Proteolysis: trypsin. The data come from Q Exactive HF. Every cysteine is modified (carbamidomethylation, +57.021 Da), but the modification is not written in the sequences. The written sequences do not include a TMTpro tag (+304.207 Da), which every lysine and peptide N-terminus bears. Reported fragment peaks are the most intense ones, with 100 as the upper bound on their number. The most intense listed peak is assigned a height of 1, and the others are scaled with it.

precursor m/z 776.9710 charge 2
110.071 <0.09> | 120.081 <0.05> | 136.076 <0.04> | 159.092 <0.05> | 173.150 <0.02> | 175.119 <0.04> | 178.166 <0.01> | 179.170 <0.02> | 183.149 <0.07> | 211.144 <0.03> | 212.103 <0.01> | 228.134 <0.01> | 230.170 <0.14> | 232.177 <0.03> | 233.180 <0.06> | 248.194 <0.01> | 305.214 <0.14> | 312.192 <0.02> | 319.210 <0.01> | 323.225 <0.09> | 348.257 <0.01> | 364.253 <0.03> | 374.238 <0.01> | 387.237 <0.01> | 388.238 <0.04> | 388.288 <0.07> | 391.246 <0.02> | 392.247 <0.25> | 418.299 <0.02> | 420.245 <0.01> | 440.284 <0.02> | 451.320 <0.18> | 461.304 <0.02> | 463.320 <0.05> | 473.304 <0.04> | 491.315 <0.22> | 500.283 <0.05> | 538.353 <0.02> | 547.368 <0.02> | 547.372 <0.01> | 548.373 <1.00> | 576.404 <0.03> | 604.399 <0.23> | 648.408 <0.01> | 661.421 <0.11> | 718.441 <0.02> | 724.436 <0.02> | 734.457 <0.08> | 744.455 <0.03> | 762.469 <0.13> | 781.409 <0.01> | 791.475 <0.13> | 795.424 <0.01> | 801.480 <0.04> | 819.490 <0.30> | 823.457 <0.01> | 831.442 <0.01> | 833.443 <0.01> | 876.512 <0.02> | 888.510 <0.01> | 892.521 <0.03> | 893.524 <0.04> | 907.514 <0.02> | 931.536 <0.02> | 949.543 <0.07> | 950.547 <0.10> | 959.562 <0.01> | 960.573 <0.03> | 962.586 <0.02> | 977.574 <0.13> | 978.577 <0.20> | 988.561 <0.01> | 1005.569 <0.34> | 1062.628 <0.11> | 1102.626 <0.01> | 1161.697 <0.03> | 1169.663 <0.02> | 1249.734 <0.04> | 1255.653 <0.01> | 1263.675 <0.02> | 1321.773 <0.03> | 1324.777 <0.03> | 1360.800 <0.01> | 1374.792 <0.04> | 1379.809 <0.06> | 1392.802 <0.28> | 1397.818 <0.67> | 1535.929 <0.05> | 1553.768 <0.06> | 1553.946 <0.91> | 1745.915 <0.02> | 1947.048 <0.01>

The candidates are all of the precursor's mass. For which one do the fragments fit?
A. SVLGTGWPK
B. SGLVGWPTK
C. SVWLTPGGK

A, SVLGTGWPK. Series b and y, matched ions: 16 for A, 7 for B and 7 for C.

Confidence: 0.99
Fragment assignments: 159.092 is imm W; 305.214 is intact tag; 364.253 is a_1; 392.247 is b_1; 451.320 is y_1; 463.320 is a_2; 473.304 is b_2-H2O; 491.315 is b_2; 548.373 is y_2; 576.404 is a_3; 604.399 is b_3; 661.421 is b_4; 734.457 is y_3; 744.455 is b_5-H2O; 762.469 is b_5; 791.475 is y_4; 801.480 is b_6-H2O; 819.490 is b_6; 892.521 is y_5; 931.536 is y_6-H2O; 949.543 is y_6; 977.574 is a_7; 1005.569 is b_7; 1062.628 is y_7; 1102.626 is b_8; 1161.697 is y_8